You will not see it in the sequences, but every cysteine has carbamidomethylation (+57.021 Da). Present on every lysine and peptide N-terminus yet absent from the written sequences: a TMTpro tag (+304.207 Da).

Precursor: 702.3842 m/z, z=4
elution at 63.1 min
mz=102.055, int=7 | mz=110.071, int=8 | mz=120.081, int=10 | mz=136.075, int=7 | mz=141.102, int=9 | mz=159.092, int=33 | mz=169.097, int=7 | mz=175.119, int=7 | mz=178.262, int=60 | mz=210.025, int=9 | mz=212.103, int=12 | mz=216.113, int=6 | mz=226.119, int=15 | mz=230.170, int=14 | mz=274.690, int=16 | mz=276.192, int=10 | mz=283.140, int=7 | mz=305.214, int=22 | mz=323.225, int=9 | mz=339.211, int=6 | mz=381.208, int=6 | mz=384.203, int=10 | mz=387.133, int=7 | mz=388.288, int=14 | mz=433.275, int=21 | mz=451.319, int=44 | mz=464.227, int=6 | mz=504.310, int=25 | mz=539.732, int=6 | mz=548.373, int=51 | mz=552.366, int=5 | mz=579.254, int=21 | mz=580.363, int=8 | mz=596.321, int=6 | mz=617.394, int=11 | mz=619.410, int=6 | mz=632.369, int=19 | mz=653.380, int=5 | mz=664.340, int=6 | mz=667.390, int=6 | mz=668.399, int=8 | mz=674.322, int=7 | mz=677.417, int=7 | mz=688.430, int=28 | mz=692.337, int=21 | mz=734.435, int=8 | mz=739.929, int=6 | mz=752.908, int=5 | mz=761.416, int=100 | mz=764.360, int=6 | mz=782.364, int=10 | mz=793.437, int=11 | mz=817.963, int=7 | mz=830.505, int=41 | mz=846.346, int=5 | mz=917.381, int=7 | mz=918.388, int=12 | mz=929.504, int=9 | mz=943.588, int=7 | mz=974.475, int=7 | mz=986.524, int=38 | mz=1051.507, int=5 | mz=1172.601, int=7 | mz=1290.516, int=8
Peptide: QAQEPAGWLPGATHDLPNAPK
Confidence: 99%
Modified residues: only the fixed ones
Matched intensity: 58%
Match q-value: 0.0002
From protein: Actin-binding Rho-activating protein (Abra, Q8BUZ1)
Protein positions: 44-64
Neutral mass: 2805.508 Da
Peak assignments: 451.32 = y1, 548.37 = y2, 274.69 = y2^2+, 619.41 = y3, 830.51 = y5, 943.59 = y6, 817.96 = y13^2+, 433.28 = b1, 504.31 = b2, 632.37 = b3, 761.42 = b4, 929.50 = b6, 986.52 = b7, 1172.60 = b8, 752.91 = y12-NH3^2+, 141.10 = int PA-CO, 169.10 = int PA, 212.10 = int PN, 226.12 = int PAG, 283.14 = int PNA, 464.23 = int PGATH, 579.25 = int PGATHD, 102.06 = immonium E, 110.07 = immonium H, 159.09 = immonium W, 305.21 = whole tag

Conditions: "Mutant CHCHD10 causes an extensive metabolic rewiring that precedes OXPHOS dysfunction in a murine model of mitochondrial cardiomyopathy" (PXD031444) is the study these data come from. Sample from Mus musculus. Sample details: material: heart. Enzyme: trypsin. Recorded with HCD fragmentation (instrument: Orbitrap Fusion Lumos).